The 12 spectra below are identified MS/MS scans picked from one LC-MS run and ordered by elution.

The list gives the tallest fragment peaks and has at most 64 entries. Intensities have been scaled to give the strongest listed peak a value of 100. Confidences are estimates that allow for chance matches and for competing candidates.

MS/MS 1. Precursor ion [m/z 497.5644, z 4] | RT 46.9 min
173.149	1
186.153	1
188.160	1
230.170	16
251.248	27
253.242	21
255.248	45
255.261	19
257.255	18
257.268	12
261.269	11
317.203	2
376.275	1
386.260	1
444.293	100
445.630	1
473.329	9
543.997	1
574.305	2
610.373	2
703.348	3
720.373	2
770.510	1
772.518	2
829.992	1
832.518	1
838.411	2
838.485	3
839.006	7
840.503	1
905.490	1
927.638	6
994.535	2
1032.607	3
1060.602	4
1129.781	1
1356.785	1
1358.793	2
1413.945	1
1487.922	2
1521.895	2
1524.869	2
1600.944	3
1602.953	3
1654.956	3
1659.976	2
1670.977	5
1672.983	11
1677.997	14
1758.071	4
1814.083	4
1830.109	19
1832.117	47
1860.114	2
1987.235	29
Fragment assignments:
376.275  y1 +K(tmt)
473.329  y2 +P
927.638  y4 +PK(tmt)
1413.945  y6 +EK(tmt)
317.203  b1 +(tmt)-S
574.305  b3 +QE
703.348  b4 +E
1060.602  b5 +K(tmt)
1032.607  a5
1987.235  prec
230.170  tag ion
Proposed sequence: (tmt)-SQEEK(tmt)PK(tmt)PK(tmt)
Estimated probability: 90%
Elemental formula: C78[13C]16H159N17[15N]4O24
Cleavages seen: 6 of 8
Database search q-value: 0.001

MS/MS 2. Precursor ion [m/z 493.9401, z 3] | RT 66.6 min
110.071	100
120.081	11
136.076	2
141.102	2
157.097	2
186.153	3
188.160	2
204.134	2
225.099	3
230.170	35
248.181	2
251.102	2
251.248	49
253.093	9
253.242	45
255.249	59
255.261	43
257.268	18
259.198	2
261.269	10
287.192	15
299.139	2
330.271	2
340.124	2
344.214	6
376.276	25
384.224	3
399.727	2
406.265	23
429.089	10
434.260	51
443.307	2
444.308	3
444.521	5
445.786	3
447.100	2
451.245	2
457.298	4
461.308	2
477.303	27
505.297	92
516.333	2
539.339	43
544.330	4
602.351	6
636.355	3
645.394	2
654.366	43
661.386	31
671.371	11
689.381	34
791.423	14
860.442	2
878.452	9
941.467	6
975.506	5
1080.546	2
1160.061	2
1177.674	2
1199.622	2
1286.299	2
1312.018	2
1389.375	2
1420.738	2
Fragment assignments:
376.276  y1 +K(tmt)
539.339  y2 +Y
654.366  y3 +D
791.423  y4 +H
878.452  y5 +S
975.506  y6 +P
287.192  b1 +(tmt)-G
434.260  b2 +F
505.297  b3 +A
602.351  b4 +P
689.381  b5 +S
941.467  b7 +HD
636.355  y3-H2O
860.442  y5-H2O
671.371  b5-H2O
259.198  a1
406.265  a2
477.303  a3
661.386  a5
225.099  internal SH
253.093  internal HD
340.124  internal SHD
110.071  H immonium
120.081  F immonium
136.076  Y immonium
230.170  tag ion
Proposed sequence: (tmt)-GFAPSHDYK(tmt)
Estimated probability: 99%
Elemental formula: C63[13C]8H104N14[15N]2O18
Cleavages seen: 8 of 8
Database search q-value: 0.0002

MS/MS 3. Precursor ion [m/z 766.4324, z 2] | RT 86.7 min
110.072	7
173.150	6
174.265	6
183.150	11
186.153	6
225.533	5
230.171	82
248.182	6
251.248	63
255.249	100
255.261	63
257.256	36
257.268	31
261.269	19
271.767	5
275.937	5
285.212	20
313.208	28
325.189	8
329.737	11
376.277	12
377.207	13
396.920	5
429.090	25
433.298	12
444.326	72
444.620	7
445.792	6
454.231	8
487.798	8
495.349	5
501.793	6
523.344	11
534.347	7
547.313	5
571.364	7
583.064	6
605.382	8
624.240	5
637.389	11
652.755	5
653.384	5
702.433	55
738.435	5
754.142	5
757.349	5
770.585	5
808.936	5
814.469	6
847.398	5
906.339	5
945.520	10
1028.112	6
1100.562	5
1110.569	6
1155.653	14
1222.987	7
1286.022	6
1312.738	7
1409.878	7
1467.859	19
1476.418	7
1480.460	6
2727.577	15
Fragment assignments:
376.277  y1 +K(tmt)
433.298  y2 +G
534.347  y3 +T
605.382  y4 +A
702.433  y5 +P
945.520  y7 +NE
1155.653  y9 +PI
377.207  b1 +(tmt)-M(ox)
523.344  b3-CH4SO
637.389  b4-CH4SO
230.171  tag ion
Proposed sequence: (tmt)-M(ox)PINEPATGK(tmt)
Estimated probability: 90%
Elemental formula: C61[13C]8H116N14[15N]2O20S
Cleavages seen: 7 of 9
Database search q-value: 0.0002

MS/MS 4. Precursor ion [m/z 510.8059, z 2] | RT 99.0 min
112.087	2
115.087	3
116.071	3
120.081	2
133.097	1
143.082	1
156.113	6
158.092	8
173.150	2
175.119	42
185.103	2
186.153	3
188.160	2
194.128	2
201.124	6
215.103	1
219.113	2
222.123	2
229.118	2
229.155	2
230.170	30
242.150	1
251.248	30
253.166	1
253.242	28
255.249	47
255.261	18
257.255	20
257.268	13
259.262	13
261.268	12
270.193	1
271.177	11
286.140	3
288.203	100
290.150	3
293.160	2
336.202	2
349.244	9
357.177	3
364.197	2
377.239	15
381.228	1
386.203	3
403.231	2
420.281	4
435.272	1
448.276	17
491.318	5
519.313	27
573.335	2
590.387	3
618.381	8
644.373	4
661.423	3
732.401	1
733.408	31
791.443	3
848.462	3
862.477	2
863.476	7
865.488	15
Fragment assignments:
175.119  y1 +R
288.203  y2 +I
403.231  y3 +D
573.335  y5 +AV
644.373  y6 +A
377.239  b1 +(tmt)-F
448.276  b2 +A
519.313  b3 +A
618.381  b4 +V
733.408  b5 +D
158.092  y1-NH3
270.193  y2-H2O
271.177  y2-NH3
386.203  y3-NH3
349.244  a1
420.281  a2
491.318  a3
590.387  a4
115.087  internal AA-CO
143.082  internal AA
201.124  internal DI-CO
215.103  internal VD
229.118  internal DI
242.150  internal AAV
286.140  internal AVD
357.177  internal AAVD
112.087  R-NH3 immonium
120.081  F immonium
230.170  tag ion
Proposed sequence: (tmt)-FAAVDIR
Estimated probability: 99%
Elemental formula: C44[13C]4H78N11[15N]O12
Cleavages seen: 6 of 6
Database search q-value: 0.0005

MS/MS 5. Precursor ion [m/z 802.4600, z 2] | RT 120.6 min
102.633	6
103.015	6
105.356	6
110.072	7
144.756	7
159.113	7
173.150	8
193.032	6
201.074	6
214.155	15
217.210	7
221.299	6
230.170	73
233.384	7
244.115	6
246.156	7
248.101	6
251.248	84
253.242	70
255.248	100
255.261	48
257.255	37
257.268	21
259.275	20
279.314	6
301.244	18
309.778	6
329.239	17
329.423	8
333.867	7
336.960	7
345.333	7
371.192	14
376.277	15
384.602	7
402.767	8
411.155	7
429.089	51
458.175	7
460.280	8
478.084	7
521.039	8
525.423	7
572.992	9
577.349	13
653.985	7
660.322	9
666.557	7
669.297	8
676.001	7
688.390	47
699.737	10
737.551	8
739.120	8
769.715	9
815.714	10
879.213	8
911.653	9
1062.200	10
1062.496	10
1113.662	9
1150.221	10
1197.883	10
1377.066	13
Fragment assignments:
376.277  y1 +K(tmt)
577.349  y3 +NS
329.239  b1 +(tmt)-V
460.280  b2 +M
688.390  b4 +LD
301.244  a1
230.170  tag ion
Proposed sequence: (tmt)-VMLDLPENSK(tmt)
Estimated probability: 90%
Elemental formula: C65[13C]8H124N14[15N]2O21S
Cleavages seen: 5 of 9
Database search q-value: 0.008

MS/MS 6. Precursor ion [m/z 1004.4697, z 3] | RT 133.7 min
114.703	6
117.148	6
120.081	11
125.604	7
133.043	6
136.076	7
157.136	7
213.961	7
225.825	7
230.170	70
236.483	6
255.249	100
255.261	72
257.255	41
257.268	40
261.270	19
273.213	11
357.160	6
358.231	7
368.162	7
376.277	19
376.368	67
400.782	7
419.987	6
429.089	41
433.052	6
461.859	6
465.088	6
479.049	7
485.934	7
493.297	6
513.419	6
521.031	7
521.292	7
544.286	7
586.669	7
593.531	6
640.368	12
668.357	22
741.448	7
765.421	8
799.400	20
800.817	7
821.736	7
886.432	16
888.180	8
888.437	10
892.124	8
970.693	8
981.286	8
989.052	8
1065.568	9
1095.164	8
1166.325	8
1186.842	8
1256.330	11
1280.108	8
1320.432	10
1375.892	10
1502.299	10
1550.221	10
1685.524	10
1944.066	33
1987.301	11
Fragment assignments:
376.277  y1 +K(tmt)
358.231  b2 +(tmt)-AG
521.292  b3 +Y
668.357  b4 +F
799.400  b5 +M
886.432  b6 +S
273.213  a1
493.297  a3
640.368  a4
120.081  F immonium
133.043  C(cam) immonium
136.076  Y immonium
230.170  tag ion
Proposed sequence: (tmt)-AGYFMSPC(cam)VLENC(cam)RDDMTC(cam)VK(tmt)
Estimated probability: 90%
Elemental formula: C121[13C]8H205N31[15N]2O39S5
Cleavages seen: 6 of 20
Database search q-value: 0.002

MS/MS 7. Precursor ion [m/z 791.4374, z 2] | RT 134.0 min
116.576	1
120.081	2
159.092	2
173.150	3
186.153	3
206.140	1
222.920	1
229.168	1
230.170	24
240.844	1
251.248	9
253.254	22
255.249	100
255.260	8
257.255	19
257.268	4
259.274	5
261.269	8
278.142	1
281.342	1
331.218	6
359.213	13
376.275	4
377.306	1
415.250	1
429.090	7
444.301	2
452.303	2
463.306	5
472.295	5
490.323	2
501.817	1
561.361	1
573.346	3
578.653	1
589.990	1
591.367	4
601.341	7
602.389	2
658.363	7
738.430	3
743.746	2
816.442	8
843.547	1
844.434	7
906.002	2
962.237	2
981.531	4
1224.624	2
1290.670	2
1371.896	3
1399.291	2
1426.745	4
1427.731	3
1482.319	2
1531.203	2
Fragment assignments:
376.275  y1 +K(tmt)
463.306  y2 +S
591.367  y3 +Q
738.430  y4 +F
981.531  y6 +GW
359.213  b1 +(tmt)-E
472.295  b2 +L
601.341  b3 +E
658.363  b4 +G
844.434  b5 +W
331.218  a1
444.301  a2
573.346  a3
816.442  a5
120.081  F immonium
159.092  W immonium
230.170  tag ion
Proposed sequence: (tmt)-ELEGWFQSK(tmt)
Estimated probability: 99%
Elemental formula: C68[13C]8H114N14[15N]2O20
Cleavages seen: 8 of 8
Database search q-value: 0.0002

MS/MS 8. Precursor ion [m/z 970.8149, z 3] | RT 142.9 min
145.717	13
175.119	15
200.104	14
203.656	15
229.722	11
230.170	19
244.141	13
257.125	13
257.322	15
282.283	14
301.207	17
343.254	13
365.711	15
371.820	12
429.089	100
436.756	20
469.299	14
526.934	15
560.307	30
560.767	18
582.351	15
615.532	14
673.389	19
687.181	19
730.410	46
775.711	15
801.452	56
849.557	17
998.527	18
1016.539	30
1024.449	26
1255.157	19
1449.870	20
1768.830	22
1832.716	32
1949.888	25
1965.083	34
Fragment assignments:
175.119  y1 +R
1024.449  y10
301.207  b1 +(tmt)-A
560.307  b3 +VC(cam)
673.389  b4 +L
730.410  b5 +G
801.452  b6 +A
1016.539  b8 +QS
244.141  y2-H2O
998.527  b8-H2O
257.125  internal GAQ
230.170  tag ion
Proposed sequence: (tmt)-AVC(cam)LGAQSIQAGESSVVVAGGMESMSR
Estimated probability: 90%
Elemental formula: C116[13C]4H205N34[15N]O42S3
Cleavages seen: 8 of 26
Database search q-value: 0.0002

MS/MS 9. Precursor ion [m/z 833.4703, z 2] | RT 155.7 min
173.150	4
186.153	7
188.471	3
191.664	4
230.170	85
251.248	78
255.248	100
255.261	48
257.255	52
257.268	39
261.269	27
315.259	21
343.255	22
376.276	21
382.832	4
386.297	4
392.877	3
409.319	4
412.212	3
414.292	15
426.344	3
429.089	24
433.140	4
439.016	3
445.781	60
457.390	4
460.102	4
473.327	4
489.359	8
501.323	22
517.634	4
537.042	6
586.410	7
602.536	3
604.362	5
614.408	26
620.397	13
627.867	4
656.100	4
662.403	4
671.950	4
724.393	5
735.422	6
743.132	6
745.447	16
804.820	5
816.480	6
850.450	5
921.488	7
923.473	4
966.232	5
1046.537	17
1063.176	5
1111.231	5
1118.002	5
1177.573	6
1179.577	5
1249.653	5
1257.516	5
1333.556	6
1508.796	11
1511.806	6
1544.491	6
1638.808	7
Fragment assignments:
376.276  y1 +K(tmt)
489.359  y2 +L
620.397  y3 +M
735.422  y4 +D
850.450  y5 +D
921.488  y6 +A
343.255  b1 +(tmt)-L
414.292  b2 +A
501.323  b3 +S
614.408  b4 +L
745.447  b5 +M
816.480  b6 +A
1046.537  b8 +DD
1177.573  b9 +M
315.259  a1
386.297  a2
473.327  a3
586.410  a4
433.140  internal MADD
230.170  tag ion
Proposed sequence: (tmt)-LASLMADDMLK(tmt)
Estimated probability: 99%
Elemental formula: C67[13C]8H130N14[15N]2O21S2
Cleavages seen: 10 of 10
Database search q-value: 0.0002

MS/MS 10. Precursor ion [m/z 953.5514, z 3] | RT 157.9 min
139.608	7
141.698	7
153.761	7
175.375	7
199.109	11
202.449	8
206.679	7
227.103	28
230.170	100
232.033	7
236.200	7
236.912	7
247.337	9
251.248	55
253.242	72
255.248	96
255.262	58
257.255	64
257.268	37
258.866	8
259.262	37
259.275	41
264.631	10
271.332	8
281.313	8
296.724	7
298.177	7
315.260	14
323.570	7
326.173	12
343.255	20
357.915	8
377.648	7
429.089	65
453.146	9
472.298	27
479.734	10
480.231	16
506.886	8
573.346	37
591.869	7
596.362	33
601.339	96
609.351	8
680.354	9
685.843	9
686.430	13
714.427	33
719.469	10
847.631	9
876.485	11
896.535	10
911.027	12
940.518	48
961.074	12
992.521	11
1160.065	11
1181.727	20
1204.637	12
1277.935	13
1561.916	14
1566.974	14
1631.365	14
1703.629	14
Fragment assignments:
596.362  y3 +GYK(tmt)
1181.727  y6 +K(tmt)VE
343.255  b1 +(tmt)-I
472.298  b2 +E
601.339  b3 +E
714.427  b4 +I
940.518  b6 +PE
315.260  a1
573.346  a3
686.430  a4
326.173  internal PEV
230.170  tag ion
Proposed sequence: (tmt)-IEEIPEVPLVVDDK(tmt)VEGYK(tmt)
Estimated probability: 90%
Elemental formula: C123[13C]12H219N24[15N]3O39
Cleavages seen: 7 of 18
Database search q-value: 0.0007

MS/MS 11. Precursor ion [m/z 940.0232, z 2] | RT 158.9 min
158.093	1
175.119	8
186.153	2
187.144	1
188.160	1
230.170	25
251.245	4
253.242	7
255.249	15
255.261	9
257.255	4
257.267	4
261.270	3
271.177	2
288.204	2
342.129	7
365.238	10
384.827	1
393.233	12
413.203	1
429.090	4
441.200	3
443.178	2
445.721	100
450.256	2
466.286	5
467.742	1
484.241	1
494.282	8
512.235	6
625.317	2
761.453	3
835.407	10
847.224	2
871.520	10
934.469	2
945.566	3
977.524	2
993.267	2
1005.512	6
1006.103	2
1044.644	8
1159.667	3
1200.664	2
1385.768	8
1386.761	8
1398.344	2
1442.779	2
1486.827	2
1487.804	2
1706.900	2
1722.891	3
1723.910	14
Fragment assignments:
175.119  y1 +R
288.204  y2 +L
761.453  y7
945.566  y9 +AI
1044.644  y10 +V
1159.667  y11 +D
1385.768  y13 +PE
1486.827  y14 +T
393.233  b1 +(tmt)-Y
494.282  b2 +T
835.407  b5 +PED
934.469  b6 +V
1005.512  b7 +A
158.093  y1-NH3
271.177  y2-NH3
365.238  a1
466.286  a2
342.129  internal PED
441.200  internal PEDV
443.178  internal TPED
512.235  internal PEDVA
625.317  internal PEDVAI
230.170  tag ion
1386.761  y13 isotope
Proposed sequence: (tmt)-YTPEDVAIATVTTLR
Estimated probability: 99%
Elemental formula: C81[13C]4H140N19[15N]O27
Cleavages seen: 9 of 14
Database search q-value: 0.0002

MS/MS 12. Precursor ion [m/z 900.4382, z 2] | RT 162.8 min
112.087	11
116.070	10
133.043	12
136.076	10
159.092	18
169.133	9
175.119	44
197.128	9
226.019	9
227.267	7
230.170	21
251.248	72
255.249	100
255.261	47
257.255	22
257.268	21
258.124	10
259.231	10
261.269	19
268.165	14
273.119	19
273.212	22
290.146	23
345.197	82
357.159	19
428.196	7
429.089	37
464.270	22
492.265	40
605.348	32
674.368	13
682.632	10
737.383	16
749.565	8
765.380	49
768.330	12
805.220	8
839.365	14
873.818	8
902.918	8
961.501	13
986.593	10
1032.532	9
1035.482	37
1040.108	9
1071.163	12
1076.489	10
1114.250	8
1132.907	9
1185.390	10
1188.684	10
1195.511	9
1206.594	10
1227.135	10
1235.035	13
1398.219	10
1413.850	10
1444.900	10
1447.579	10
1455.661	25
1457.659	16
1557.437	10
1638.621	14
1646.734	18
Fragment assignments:
175.119  y1 +R
290.146  y2 +D
768.330  y5 +WYE
839.365  y6 +A
1035.482  y8 +PV
1195.511  y9 +C(cam)
1455.661  y11 +FL
345.197  b1 +(tmt)-D
492.265  b2 +F
605.348  b3 +L
765.380  b4 +C(cam)
961.501  b6 +PV
1032.532  b7 +A
273.119  y2-NH3
464.270  a2
737.383  a4
268.165  internal PVA
357.159  internal C(cam)PV
428.196  internal C(cam)PVA
112.087  R-NH3 immonium
133.043  C(cam) immonium
136.076  Y immonium
159.092  W immonium
230.170  tag ion
Proposed sequence: (tmt)-DFLC(cam)PVAWYEDR
Estimated probability: 99%
Elemental formula: C80[13C]4H119N18[15N]O23S
Cleavages seen: 8 of 11
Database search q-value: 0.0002

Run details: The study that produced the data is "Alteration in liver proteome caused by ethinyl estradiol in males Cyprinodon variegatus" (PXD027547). The sample comes from Cyprinodon variegatus. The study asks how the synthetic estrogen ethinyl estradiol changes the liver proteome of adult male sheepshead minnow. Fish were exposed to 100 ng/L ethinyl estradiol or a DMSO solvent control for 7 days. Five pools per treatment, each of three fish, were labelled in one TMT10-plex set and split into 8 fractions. Experimental condition: run type: fraction series; material: liver; sex: male; TMT mix: 5 ethinyl estradiol 100 ng/L pools and 5 solvent control (DMSO) pools; time: 7 days exposure. The proteins were cleaved with trypsin. Instrument of acquisition: LTQ Orbitrap Elite.